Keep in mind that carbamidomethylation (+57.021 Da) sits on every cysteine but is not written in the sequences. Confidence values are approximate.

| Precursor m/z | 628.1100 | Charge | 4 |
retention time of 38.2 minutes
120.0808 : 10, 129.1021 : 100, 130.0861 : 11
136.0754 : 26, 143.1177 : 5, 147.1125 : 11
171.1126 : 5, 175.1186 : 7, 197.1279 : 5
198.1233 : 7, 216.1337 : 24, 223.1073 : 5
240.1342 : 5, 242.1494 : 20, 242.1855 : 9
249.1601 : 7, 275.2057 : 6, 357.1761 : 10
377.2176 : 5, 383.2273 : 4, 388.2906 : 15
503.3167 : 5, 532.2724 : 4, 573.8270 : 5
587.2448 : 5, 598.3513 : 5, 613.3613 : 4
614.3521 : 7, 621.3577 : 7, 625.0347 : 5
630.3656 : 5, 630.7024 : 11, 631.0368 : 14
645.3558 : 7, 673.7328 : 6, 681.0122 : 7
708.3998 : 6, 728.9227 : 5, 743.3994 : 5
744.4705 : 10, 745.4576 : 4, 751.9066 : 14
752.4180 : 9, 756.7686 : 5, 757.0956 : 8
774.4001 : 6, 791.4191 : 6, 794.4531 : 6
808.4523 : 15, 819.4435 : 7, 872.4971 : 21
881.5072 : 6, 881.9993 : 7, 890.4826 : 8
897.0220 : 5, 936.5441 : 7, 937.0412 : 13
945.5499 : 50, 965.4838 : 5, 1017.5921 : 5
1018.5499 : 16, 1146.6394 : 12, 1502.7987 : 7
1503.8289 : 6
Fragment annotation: y1 147.1125 | y2 275.2057 | y3 388.2906 | y4 503.3167 | y15++ 897.0220 | y15+++ 598.3513 | y16++ 945.5499 | y16+++ 630.7024 | y19+++ 756.7686 | y20+++ 794.4531 | b3 242.1494 | b15++ 819.4435 | y1-H2O 129.1021 | y1-NH3 130.0861 | y5-H2O 613.3613 | y5-NH3 614.3521 | y16-H2O++ 936.5441 | y16-NH3++ 937.0412 | int(LQD) 357.1761 | imm(F) 120.0808 | imm(Y) 136.0754 | y16+++ isotope 631.0368
Suggested sequence: AGIYSKPGGYRLFVQKLQDLKK - very strong
Modifications: none
Monoisotopic mass: 2508.4217 Da
Precursor error: -4.3 ppm
Intensity explained: 52%
Protein match: Guanylate-binding protein 1 (GBP1, P32455)
Species: Homo sapiens
Order not fixed by the main ion series: A1-G2, Y4-K6, G8-Q15, K16-Q18

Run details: Sample from Homo sapiens. The enzyme used for digestion was trypsin. How were the ions fragmented? By HCD.